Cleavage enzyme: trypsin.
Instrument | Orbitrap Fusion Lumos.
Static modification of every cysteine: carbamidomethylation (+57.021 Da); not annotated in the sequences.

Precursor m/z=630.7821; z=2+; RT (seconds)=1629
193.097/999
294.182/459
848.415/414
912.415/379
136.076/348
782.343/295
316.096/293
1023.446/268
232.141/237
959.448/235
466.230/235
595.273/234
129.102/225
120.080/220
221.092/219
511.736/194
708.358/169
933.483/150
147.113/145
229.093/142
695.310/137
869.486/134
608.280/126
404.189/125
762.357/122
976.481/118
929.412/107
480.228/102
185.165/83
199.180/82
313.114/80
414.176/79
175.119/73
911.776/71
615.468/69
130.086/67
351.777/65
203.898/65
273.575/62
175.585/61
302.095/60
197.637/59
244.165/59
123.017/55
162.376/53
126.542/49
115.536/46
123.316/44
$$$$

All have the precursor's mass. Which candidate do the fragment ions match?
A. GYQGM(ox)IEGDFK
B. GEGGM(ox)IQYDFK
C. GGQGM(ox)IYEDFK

The answer is A. Matched ions (b and y): 7 for A, 2 for B and 2 for C.

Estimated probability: 0.99
Identified fragments: F immonium (120.080), y1-H2O (129.102), y1-NH3 (130.086), Y immonium (136.076), y1 (147.113), a2 (193.097), b2 (221.092), y2 (294.182), y4 (466.230), y9-H2O 2+ (511.736), y5 (595.273), y6 (708.358), y8-CH4SO (848.415), y8 (912.415), y9-NH3 (1023.446)